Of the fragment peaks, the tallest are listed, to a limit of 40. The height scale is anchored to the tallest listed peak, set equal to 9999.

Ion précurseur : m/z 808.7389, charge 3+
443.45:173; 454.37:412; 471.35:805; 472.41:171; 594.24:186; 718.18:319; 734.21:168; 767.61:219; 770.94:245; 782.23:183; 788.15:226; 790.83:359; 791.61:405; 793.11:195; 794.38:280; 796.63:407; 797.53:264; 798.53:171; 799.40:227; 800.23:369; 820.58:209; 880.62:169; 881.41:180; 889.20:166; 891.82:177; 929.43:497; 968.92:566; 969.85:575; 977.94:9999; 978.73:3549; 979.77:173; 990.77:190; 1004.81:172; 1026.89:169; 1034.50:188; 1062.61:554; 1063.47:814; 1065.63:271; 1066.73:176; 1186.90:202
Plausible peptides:
1) SNVGLPPPEVQLQNMM[+15.9949]EGLAQR [70%]
2) SNVGLPPPEVQLQNM[+15.9949]MEGLAQR [15%]
Measured neutral mass: 2423.195 Da
Annotation, taking the likeliest candidate: 820.58 y7, 1065.63 y9, 718.18 y12++, 767.61 y13++, 929.43 y16++, 977.94 y17++, 1062.61 y19++, 471.35 b5, 969.85 b18++, 454.37 b5-NH3, 472.41 b5 M+1, 1066.73 y9 M+1

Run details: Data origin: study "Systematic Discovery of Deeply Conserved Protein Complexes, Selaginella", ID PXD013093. Sample from Selaginella moellendorffii. Sample details: run type: fraction series; material: green tissue; extract: native protein extract, size exclusion chromatography; fraction: SEC fraction 04. The protein sample was treated with trypsin for digestion. Mass spectrometer: Orbitrap Fusion Lumos. Fragment masses are of low resolution, good to about 0.5 m/z.